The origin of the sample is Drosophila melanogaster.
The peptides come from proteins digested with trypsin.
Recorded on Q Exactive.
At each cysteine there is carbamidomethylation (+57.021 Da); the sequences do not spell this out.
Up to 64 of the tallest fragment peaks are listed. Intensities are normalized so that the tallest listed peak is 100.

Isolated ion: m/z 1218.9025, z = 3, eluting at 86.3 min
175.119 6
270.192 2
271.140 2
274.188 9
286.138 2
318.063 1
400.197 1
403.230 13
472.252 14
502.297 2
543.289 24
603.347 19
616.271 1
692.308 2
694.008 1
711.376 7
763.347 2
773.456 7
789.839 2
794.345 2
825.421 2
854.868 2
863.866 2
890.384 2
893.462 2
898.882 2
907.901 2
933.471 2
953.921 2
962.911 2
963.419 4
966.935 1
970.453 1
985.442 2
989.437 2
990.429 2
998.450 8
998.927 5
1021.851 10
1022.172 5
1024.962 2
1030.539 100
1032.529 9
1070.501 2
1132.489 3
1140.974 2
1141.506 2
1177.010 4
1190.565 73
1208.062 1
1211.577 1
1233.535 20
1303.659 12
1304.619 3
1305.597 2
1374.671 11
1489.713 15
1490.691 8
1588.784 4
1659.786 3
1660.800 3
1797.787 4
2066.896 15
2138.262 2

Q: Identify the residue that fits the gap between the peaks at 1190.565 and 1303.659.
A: Gap 113.094: leucine or isoleucine (L/I), residue mass 113.084.

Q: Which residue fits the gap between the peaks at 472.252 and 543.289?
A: Difference 71.037, in line with alanine (A) (residue mass 71.037).

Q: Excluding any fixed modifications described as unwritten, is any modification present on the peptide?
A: Yes. What should be reported: oxidation on M10 and oxidation on M14.

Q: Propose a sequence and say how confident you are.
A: RLSDAPANCM[Oxidation]TPTM[Oxidation]FAQAAVDALCPCGITVEVR - confident, 99%

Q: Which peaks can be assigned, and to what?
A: 175.119 y1; 270.192 b2; 271.140 int. AQA; 274.188 y2; 286.138 int. AVD; 403.230 y3; 472.252 b4; 502.297 y4; 543.289 b5; 603.347 y5; 692.308 int. PTM[Oxidation]FAQ; 711.376 b7; 773.456 y7; 789.839 b14^2+; 825.421 b8; 854.868 b15-NH3^2+; 890.384 b16-NH3^2+; 898.882 b16^2+; 933.471 y8; 953.921 b17-H2O^2+; 962.911 b17^2+; 963.419 b17^2+ isotope; 985.442 b9; 989.437 b18-H2O^2+; 998.450 b18^2+; 1024.962 b19-H2O^2+; 1030.539 y9; 1132.489 b10; 1190.565 y10; 1211.577 y22^2+; 1233.535 b11; 1303.659 y11; 1374.671 y12; 1489.713 y13; 1588.784 y14; 2066.896 b19

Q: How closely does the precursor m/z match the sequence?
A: Theoretical m/z = 1218.8996, thus error = +2.4 ppm.